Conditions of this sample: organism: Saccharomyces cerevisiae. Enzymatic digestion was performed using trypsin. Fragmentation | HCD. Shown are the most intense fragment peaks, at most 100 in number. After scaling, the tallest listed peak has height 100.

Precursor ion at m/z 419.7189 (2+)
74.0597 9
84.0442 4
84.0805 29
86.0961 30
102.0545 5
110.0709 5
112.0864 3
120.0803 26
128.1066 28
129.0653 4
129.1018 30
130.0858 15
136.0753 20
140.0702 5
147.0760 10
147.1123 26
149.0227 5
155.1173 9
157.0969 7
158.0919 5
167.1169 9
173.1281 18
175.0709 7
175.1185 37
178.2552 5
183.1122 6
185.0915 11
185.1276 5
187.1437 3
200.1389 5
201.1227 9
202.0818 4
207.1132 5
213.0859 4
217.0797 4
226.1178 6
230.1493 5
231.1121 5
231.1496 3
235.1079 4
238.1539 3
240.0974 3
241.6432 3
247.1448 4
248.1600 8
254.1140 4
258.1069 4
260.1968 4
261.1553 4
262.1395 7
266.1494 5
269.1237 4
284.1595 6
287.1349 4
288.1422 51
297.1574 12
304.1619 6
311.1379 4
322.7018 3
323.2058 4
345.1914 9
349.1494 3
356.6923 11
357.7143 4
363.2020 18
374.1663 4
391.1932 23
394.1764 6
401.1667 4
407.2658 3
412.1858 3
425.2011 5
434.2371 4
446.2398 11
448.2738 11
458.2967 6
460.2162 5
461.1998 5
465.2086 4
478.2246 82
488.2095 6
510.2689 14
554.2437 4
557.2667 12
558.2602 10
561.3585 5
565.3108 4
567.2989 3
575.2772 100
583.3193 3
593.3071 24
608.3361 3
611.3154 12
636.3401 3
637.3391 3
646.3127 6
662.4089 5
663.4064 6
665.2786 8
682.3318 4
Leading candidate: K(ac)GYSVDK, probability 55% / (ac)-KGYSVDK, probability 35%
The doubt is over which residue is modified.
Observed mass: 837.423 Da
Fragment matches (best match): 478.2246 is b4; 129.1018 is y1-H2O; 84.0805 is imm K-NH3; 147.1123 is y1; 391.1932 is b3; 136.0753 is imm Y; 363.2020 is a3; 130.0858 is y1-NH3; 611.3154 is y5; 262.1395 is y2; 200.1389 is a2; 460.2162 is b4-H2O; 461.1998 is b4-NH3; 374.1663 is b3-NH3